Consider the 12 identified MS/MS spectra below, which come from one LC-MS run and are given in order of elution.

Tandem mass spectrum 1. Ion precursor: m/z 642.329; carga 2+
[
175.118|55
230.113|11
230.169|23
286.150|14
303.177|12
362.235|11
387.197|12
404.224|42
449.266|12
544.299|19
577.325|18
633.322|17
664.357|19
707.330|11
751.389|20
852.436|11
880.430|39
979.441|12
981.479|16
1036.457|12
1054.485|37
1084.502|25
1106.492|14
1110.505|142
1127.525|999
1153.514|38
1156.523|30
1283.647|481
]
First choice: [TMTpro]-GSQSSETQR
Confidence: highly likely, 90%
PTMs: a TMTpro tag on the N-terminus
Share of listed intensity explained: 37%
Marked peaks:
[
175.118|55 = y1
230.113|11 = ?
230.169|23 = ?
286.150|14 = y2-17
303.177|12 = y2
362.235|11 = b1
387.197|12 = y3-17
404.224|42 = y3
449.266|12 = b2
544.299|19 = ?
577.325|18 = b3
633.322|17 = prec-18(2+)
664.357|19 = b4
707.330|11 = y6
751.389|20 = b5
852.436|11 = a6
880.430|39 = b6
979.441|12 = ?
981.479|16 = b7
1036.457|12 = ?
1054.485|37 = ?
1084.502|25 = ?
1106.492|14 = ?
1110.505|142 = ?
1127.525|999 = ?
1153.514|38 = ?
1156.523|30 = ?
1283.647|481 = prec
]

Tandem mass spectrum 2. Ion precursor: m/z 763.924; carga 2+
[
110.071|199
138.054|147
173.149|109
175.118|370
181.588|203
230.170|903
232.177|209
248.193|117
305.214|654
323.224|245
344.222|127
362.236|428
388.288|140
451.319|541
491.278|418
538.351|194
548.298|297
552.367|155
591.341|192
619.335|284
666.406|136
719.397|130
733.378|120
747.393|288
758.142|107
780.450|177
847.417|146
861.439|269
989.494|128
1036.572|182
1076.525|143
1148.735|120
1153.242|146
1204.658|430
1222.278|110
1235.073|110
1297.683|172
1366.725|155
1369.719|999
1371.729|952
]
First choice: [TMTpro]-GEGAQNQSK[TMTpro]
Confidence: almost certain, 99%
PTMs: a TMTpro tag on the N-terminus and a TMTpro tag on K9
Share of listed intensity explained: 41%
Marked peaks:
[
110.071|199 = ?
138.054|147 = ?
173.149|109 = ?
175.118|370 = ?
181.588|203 = ?
230.170|903 = ?
232.177|209 = ?
248.193|117 = ?
305.214|654 = tag ion
323.224|245 = ?
344.222|127 = ?
362.236|428 = b1
388.288|140 = ?
451.319|541 = y1
491.278|418 = b2
538.351|194 = y2
548.298|297 = b3
552.367|155 = ?
591.341|192 = a4
619.335|284 = b4
666.406|136 = y3
719.397|130 = a5
733.378|120 = ?
747.393|288 = b5
758.142|107 = ?
780.450|177 = y4
847.417|146 = ?
861.439|269 = b6
989.494|128 = b7
1036.572|182 = y7
1076.525|143 = b8
1148.735|120 = ?
1153.242|146 = ?
1204.658|430 = ?
1222.278|110 = ?
1235.073|110 = ?
1297.683|172 = ?
1366.725|155 = ?
1369.719|999 = ?
1371.729|952 = ?
]

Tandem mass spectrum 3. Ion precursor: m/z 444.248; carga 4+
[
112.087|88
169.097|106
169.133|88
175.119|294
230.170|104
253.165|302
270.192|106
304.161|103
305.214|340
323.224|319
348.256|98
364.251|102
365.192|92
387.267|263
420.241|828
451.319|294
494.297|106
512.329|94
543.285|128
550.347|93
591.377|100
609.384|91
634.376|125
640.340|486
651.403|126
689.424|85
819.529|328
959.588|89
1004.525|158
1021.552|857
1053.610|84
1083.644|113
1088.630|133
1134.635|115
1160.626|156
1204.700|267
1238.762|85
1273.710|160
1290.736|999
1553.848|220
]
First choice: [TMTpro]-DLRPQRPVGM[Oxidation]ER
Confidence: highly likely, 90%
PTMs: a TMTpro tag on the N-terminus and oxidation on M10
Share of listed intensity explained: 49%
Marked peaks:
[
112.087|88 = immonium R-17
169.097|106 = ?
169.133|88 = ?
175.119|294 = y1
230.170|104 = ?
253.165|302 = ?
270.192|106 = ?
304.161|103 = y2
305.214|340 = tag ion
323.224|319 = ?
348.256|98 = ?
364.251|102 = ?
365.192|92 = ?
387.267|263 = ?
420.241|828 = b1
451.319|294 = ?
494.297|106 = ?
512.329|94 = ?
543.285|128 = y5-64
550.347|93 = ?
591.377|100 = ?
609.384|91 = ?
634.376|125 = ?
640.340|486 = y6-64
651.403|126 = ?
689.424|85 = b3
819.529|328 = ?
959.588|89 = ?
1004.525|158 = ?
1021.552|857 = y9-64
1053.610|84 = b6-17
1083.644|113 = ?
1088.630|133 = ?
1134.635|115 = ?
1160.626|156 = ?
1204.700|267 = ?
1238.762|85 = ?
1273.710|160 = ?
1290.736|999 = y11-64
1553.848|220 = ?
]

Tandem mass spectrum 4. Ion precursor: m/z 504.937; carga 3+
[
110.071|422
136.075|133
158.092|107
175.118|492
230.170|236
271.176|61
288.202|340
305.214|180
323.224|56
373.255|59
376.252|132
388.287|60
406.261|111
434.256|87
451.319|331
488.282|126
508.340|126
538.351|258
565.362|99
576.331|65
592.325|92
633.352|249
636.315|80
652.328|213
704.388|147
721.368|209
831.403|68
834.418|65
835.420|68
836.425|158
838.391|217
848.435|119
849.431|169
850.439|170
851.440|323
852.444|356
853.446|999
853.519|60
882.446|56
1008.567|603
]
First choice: [TMTpro]-TMDADHSK[TMTpro]
Confidence: almost certain, 99%
PTMs: a TMTpro tag on the N-terminus and a TMTpro tag on K8
Share of listed intensity explained: 22%
Marked peaks:
[
110.071|422 = immonium H
136.075|133 = ?
158.092|107 = ?
175.118|492 = ?
230.170|236 = ?
271.176|61 = ?
288.202|340 = ?
305.214|180 = tag ion
323.224|56 = ?
373.255|59 = ?
376.252|132 = ?
388.287|60 = ?
406.261|111 = b1
434.256|87 = ?
451.319|331 = y1
488.282|126 = ?
508.340|126 = ?
538.351|258 = y2
565.362|99 = ?
576.331|65 = ?
592.325|92 = ?
633.352|249 = ?
636.315|80 = ?
652.328|213 = b3
704.388|147 = ?
721.368|209 = ?
831.403|68 = ?
834.418|65 = ?
835.420|68 = ?
836.425|158 = ?
838.391|217 = b5
848.435|119 = ?
849.431|169 = ?
850.439|170 = ?
851.440|323 = ?
852.444|356 = ?
853.446|999 = ?
853.519|60 = ?
882.446|56 = ?
1008.567|603 = ?
]

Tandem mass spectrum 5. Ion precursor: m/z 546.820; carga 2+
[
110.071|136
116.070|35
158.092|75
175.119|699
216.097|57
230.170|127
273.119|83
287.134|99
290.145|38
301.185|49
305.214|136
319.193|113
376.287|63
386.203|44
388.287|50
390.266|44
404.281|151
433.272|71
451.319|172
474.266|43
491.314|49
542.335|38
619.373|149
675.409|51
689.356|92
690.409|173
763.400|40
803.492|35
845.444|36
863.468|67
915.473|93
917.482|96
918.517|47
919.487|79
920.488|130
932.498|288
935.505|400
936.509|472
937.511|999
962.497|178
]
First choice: [TMTpro]-VSQALDR
Confidence: almost certain, 99%
PTMs: a TMTpro tag on the N-terminus
Share of listed intensity explained: 34%
Marked peaks:
[
110.071|136 = ?
116.070|35 = ?
158.092|75 = y1-17
175.119|699 = y1
216.097|57 = ?
230.170|127 = ?
273.119|83 = y2-17
287.134|99 = internal SQA
290.145|38 = y2
301.185|49 = ?
305.214|136 = tag ion
319.193|113 = ?
376.287|63 = a1
386.203|44 = y3-17
388.287|50 = ?
390.266|44 = ?
404.281|151 = b1
433.272|71 = ?
451.319|172 = ?
474.266|43 = y4
491.314|49 = b2
542.335|38 = ?
619.373|149 = b3
675.409|51 = ?
689.356|92 = y6
690.409|173 = b4
763.400|40 = ?
803.492|35 = b5
845.444|36 = ?
863.468|67 = ?
915.473|93 = ?
917.482|96 = ?
918.517|47 = b6
919.487|79 = ?
920.488|130 = ?
932.498|288 = ?
935.505|400 = ?
936.509|472 = ?
937.511|999 = ?
962.497|178 = ?
]

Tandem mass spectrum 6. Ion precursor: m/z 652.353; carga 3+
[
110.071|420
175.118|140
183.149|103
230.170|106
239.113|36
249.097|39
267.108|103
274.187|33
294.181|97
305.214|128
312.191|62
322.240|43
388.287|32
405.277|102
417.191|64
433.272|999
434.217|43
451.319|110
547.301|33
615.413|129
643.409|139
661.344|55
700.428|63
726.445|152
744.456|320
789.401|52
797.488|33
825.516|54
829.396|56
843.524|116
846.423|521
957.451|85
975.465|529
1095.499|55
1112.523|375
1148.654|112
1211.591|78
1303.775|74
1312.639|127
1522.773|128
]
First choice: [TMTpro]-QPITVHEGQNIC[Carbamidomethyl]VR
Confidence: almost certain, 99%
PTMs: a TMTpro tag on the N-terminus and carbamidomethylation on C12
Share of listed intensity explained: 89%
Marked peaks:
[
110.071|420 = immonium H
175.118|140 = y1
183.149|103 = ?
230.170|106 = ?
239.113|36 = internal HE-28
249.097|39 = internal HE-18
267.108|103 = internal HE
274.187|33 = y2
294.181|97 = internal PIT-18
305.214|128 = tag ion
312.191|62 = internal PIT
322.240|43 = ?
388.287|32 = ?
405.277|102 = a1
417.191|64 = y3-17
433.272|999 = b1
434.217|43 = y3
451.319|110 = ?
547.301|33 = y4
615.413|129 = a3
643.409|139 = b3
661.344|55 = y5
700.428|63 = ?
726.445|152 = b4-18
744.456|320 = b4
789.401|52 = y6
797.488|33 = ?
825.516|54 = b5-18
829.396|56 = y7-17
843.524|116 = b5
846.423|521 = y7
957.451|85 = y8-18
975.465|529 = y8
1095.499|55 = y9-17
1112.523|375 = y9
1148.654|112 = ?
1211.591|78 = y10
1303.775|74 = ?
1312.639|127 = y11
1522.773|128 = y13
]

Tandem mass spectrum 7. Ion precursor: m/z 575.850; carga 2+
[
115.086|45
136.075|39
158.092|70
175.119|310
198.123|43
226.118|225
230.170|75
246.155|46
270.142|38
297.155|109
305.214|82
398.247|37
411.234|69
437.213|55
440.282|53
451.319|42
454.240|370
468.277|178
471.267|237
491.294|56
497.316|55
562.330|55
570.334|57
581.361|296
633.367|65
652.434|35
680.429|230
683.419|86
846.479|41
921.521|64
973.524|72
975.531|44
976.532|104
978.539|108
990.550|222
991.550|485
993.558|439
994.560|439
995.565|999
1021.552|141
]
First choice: [TMTpro]-YLVPQAR
Confidence: almost certain, 98%
PTMs: a TMTpro tag on the N-terminus
Share of listed intensity explained: 35%
Marked peaks:
[
115.086|45 = ?
136.075|39 = immonium Y
158.092|70 = y1-17
175.119|310 = y1
198.123|43 = ?
226.118|225 = ?
230.170|75 = ?
246.155|46 = y2
270.142|38 = ?
297.155|109 = internal PQA
305.214|82 = tag ion
398.247|37 = ?
411.234|69 = ?
437.213|55 = ?
440.282|53 = a1
451.319|42 = ?
454.240|370 = y4-17
468.277|178 = b1
471.267|237 = y4
491.294|56 = ?
497.316|55 = ?
562.330|55 = ?
570.334|57 = y5
581.361|296 = b2
633.367|65 = ?
652.434|35 = a3
680.429|230 = b3
683.419|86 = y6
846.479|41 = ?
921.521|64 = ?
973.524|72 = ?
975.531|44 = ?
976.532|104 = ?
978.539|108 = ?
990.550|222 = ?
991.550|485 = ?
993.558|439 = ?
994.560|439 = ?
995.565|999 = ?
1021.552|141 = ?
]

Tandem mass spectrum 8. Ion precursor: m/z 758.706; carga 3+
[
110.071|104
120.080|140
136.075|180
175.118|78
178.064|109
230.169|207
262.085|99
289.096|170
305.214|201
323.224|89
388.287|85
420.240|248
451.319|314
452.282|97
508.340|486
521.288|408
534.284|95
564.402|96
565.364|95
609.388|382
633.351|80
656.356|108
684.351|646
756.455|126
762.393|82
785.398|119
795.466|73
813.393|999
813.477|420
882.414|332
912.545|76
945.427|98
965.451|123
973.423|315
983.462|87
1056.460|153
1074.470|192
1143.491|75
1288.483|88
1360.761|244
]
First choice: [TMTpro]-DTYEC[Carbamidomethyl]TC[Carbamidomethyl]QVGFTGK[TMTpro]
Confidence: almost certain, 99%
PTMs: a TMTpro tag on the N-terminus, carbamidomethylation on C5, carbamidomethylation on C7 and a TMTpro tag on K14
Share of listed intensity explained: 73%
Marked peaks:
[
110.071|104 = ?
120.080|140 = immonium F
136.075|180 = immonium Y
175.118|78 = ?
178.064|109 = ?
230.169|207 = ?
262.085|99 = internal C[Carbamidomethyl]T
289.096|170 = internal C[Carbamidomethyl]Q
305.214|201 = tag ion
323.224|89 = ?
388.287|85 = ?
420.240|248 = b1
451.319|314 = y1
452.282|97 = ?
508.340|486 = y2
521.288|408 = b2
534.284|95 = ?
564.402|96 = ?
565.364|95 = ?
609.388|382 = y3
633.351|80 = ?
656.356|108 = a3
684.351|646 = b3
756.455|126 = y4
762.393|82 = ?
785.398|119 = a4
795.466|73 = y5-18
813.393|999 = b4
813.477|420 = y5
882.414|332 = ?
912.545|76 = y6
945.427|98 = a5
965.451|123 = ?
973.423|315 = b5
983.462|87 = ?
1056.460|153 = b6-18
1074.470|192 = b6
1143.491|75 = ?
1288.483|88 = ?
1360.761|244 = ?
]

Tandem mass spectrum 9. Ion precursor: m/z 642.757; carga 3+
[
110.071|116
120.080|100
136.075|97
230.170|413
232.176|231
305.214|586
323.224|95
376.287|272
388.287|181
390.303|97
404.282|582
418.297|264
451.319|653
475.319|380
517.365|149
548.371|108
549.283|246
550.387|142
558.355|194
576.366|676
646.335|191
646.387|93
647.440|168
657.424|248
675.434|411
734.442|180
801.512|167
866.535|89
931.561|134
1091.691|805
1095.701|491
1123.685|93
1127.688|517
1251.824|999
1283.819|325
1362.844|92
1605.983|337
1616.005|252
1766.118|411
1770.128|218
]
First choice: [TMTpro]-VATVPGTLK[TMTpro]K[TMTpro]
Confidence: almost certain, 99%
PTMs: a TMTpro tag on the N-terminus, a TMTpro tag on K9 and a TMTpro tag on K10
Share of listed intensity explained: 46%
Marked peaks:
[
110.071|116 = ?
120.080|100 = ?
136.075|97 = ?
230.170|413 = ?
232.176|231 = ?
305.214|586 = tag ion
323.224|95 = ?
376.287|272 = a1
388.287|181 = ?
390.303|97 = ?
404.282|582 = b1
418.297|264 = ?
451.319|653 = y1
475.319|380 = b2
517.365|149 = ?
548.371|108 = a3
549.283|246 = ?
550.387|142 = ?
558.355|194 = b3-18
576.366|676 = b3
646.335|191 = ?
646.387|93 = ?
647.440|168 = a4
657.424|248 = b4-18
675.434|411 = b4
734.442|180 = ?
801.512|167 = internal PGTLK[TMTpro]
866.535|89 = ?
931.561|134 = ?
1091.691|805 = ?
1095.701|491 = ?
1123.685|93 = ?
1127.688|517 = ?
1251.824|999 = y6
1283.819|325 = ?
1362.844|92 = ?
1605.983|337 = ?
1616.005|252 = ?
1766.118|411 = ?
1770.128|218 = ?
]

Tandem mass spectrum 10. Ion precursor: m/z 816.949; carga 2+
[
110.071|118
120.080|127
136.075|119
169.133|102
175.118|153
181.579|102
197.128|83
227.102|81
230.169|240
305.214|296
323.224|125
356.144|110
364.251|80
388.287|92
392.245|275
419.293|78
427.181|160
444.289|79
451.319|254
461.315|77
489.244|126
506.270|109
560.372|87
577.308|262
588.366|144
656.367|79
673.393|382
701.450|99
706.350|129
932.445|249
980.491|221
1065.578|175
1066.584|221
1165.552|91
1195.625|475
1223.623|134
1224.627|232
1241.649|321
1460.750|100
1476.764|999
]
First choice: [TMTpro]-SPVLPEEAPFSR
Confidence: almost certain, 99%
PTMs: a TMTpro tag on the N-terminus
Share of listed intensity explained: 40%
Marked peaks:
[
110.071|118 = ?
120.080|127 = immonium F
136.075|119 = ?
169.133|102 = ?
175.118|153 = y1
181.579|102 = ?
197.128|83 = ?
227.102|81 = ?
230.169|240 = ?
305.214|296 = tag ion
323.224|125 = ?
356.144|110 = internal PEE
364.251|80 = a1
388.287|92 = ?
392.245|275 = b1
419.293|78 = ?
427.181|160 = internal PEEA
444.289|79 = ?
451.319|254 = ?
461.315|77 = ?
489.244|126 = y4-17
506.270|109 = y4
560.372|87 = a3
577.308|262 = y5
588.366|144 = b3
656.367|79 = ?
673.393|382 = ?
701.450|99 = b4
706.350|129 = y6
932.445|249 = y8
980.491|221 = ?
1065.578|175 = ?
1066.584|221 = ?
1165.552|91 = ?
1195.625|475 = ?
1223.623|134 = ?
1224.627|232 = y11-17
1241.649|321 = y11
1460.750|100 = ?
1476.764|999 = ?
]

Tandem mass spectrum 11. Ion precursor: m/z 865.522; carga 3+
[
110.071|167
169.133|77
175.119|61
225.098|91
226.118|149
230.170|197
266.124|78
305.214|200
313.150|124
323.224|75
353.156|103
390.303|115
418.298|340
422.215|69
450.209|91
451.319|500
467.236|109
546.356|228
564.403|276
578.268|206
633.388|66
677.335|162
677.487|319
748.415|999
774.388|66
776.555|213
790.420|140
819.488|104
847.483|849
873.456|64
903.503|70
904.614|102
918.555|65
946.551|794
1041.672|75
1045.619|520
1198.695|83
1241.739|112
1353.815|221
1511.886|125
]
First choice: [TMTpro]-LQSDVVVPVPQSHQVLIK[TMTpro]
Confidence: almost certain, 99%
PTMs: a TMTpro tag on the N-terminus and a TMTpro tag on K18
Share of listed intensity explained: 86%
Marked peaks:
[
110.071|167 = immonium H
169.133|77 = ?
175.119|61 = ?
225.098|91 = internal SH
226.118|149 = internal PQ
230.170|197 = ?
266.124|78 = internal HQ
305.214|200 = tag ion
313.150|124 = internal PQS
323.224|75 = ?
353.156|103 = internal QSH
390.303|115 = a1
418.298|340 = b1
422.215|69 = ?
450.209|91 = internal PQSH
451.319|500 = y1
467.236|109 = ?
546.356|228 = b2
564.403|276 = y2
578.268|206 = internal PQSHQ
633.388|66 = b3
677.335|162 = internal PQSHQV
677.487|319 = y3
748.415|999 = b4
774.388|66 = ?
776.555|213 = y4
790.420|140 = ?
819.488|104 = a5
847.483|849 = b5
873.456|64 = ?
903.503|70 = ?
904.614|102 = y5
918.555|65 = a6
946.551|794 = b6
1041.672|75 = y6
1045.619|520 = b7
1198.695|83 = ?
1241.739|112 = b9
1353.815|221 = y9
1511.886|125 = ?
]

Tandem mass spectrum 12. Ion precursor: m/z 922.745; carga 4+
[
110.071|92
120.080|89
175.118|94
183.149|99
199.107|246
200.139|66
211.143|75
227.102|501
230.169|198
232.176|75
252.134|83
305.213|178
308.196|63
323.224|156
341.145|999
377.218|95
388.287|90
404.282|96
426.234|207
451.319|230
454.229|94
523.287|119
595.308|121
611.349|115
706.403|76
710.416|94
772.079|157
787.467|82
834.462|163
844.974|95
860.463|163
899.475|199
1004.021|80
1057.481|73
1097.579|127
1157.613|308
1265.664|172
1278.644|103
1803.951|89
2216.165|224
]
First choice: [TMTpro]-VSSQQVSEELPPVTVPAPATTPAPTPAPASMAVR
Confidence: highly likely, 90%
PTMs: a TMTpro tag on the N-terminus
Share of listed intensity explained: 20%
Marked peaks:
[
110.071|92 = ?
120.080|89 = ?
175.118|94 = y1
183.149|99 = ?
199.107|246 = ?
200.139|66 = ?
211.143|75 = ?
227.102|501 = ?
230.169|198 = ?
232.176|75 = ?
252.134|83 = ?
305.213|178 = tag ion
308.196|63 = ?
323.224|156 = ?
341.145|999 = ?
377.218|95 = ?
388.287|90 = ?
404.282|96 = b1
426.234|207 = ?
451.319|230 = ?
454.229|94 = ?
523.287|119 = ?
595.308|121 = ?
611.349|115 = ?
706.403|76 = b4
710.416|94 = ?
772.079|157 = ?
787.467|82 = ?
834.462|163 = b5
844.974|95 = ?
860.463|163 = ?
899.475|199 = y9
1004.021|80 = ?
1057.481|73 = ?
1097.579|127 = y11
1157.613|308 = ?
1265.664|172 = y13
1278.644|103 = b9
1803.951|89 = y19
2216.165|224 = ?
]

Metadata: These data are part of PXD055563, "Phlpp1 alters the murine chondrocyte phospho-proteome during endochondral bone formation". Origin (species): Mus musculus. The sample: material: chondrocytes; extract: total protein (unenriched); fraction: 11. Proteins were cut into peptides with trypsin. Analysis was carried out on Orbitrap Fusion Lumos.